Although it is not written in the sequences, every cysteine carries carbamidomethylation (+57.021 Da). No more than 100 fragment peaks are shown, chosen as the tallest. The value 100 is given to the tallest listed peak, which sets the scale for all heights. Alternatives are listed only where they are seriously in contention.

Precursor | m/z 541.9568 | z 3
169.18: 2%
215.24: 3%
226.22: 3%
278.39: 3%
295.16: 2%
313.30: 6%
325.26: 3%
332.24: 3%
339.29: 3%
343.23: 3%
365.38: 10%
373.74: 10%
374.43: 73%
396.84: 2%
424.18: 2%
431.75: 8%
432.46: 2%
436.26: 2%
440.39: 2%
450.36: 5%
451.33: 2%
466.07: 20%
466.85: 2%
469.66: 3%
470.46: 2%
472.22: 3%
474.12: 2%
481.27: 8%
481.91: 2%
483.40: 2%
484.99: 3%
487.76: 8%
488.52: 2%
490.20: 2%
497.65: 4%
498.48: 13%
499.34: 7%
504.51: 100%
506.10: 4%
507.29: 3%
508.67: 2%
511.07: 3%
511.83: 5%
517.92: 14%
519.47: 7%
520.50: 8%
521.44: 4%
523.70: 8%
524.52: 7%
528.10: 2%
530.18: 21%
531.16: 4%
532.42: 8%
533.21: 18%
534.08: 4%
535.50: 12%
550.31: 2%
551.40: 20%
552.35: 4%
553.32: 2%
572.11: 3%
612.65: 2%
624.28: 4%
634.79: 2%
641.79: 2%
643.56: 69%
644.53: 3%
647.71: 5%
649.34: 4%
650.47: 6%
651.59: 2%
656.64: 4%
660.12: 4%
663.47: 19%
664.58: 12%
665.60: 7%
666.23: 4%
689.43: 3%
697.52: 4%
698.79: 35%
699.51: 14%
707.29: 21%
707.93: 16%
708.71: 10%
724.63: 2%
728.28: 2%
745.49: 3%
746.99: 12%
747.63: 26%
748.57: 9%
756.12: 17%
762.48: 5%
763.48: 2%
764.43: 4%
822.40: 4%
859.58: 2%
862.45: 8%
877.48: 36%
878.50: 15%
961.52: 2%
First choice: LPQPVQVDPVTHCK(+6)
How sure: near certain
Not ruled out: none close
Modified residues: a heavy SILAC label on K14 | Chemical formula: C65[13C]6H116N20O21S | Bonds covered: 12 of 13 | Source protein: Integrin beta-1 (Itgb1, P09055) | Organism: Mus musculus
Interpreted peaks: y2 = 313.30 | b3 = 339.29 | y6(2+) = 374.43 | y7(2+) = 431.75 | b4 = 436.26 | y3 = 450.36 | y8(2+) = 481.27 | b9(2+) = 487.76 | y13(3+) = 504.51 | b5 = 535.50 | y4 = 551.40 | y4 isotope = 552.35 | y11(2+) = 643.56 | y5 = 650.47 | y5 isotope = 651.59 | b6 = 663.47 | y12(2+) = 707.29 | y13-H2O(2+) = 746.99 | y6 = 747.63 | y6 isotope = 748.57 | y13(2+) = 756.12 | b7 = 762.48 | b7 isotope = 763.48 | y7 = 862.45 | b8 = 877.48 | b8 isotope = 878.50 | y8 = 961.52

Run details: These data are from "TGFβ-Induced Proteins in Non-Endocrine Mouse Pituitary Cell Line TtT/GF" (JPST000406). The specimen is from Mus musculus. Sample conditions: strain: TtT/GF; material: cultured cells; silac mix: vehicle (light) and TGFβ (heavy); fraction: fraction 16. Proteins were proteolysed with trypsin. The instrument used was LTQ Orbitrap. Fragments were measured at unit resolution, so match them within 0.5 m/z.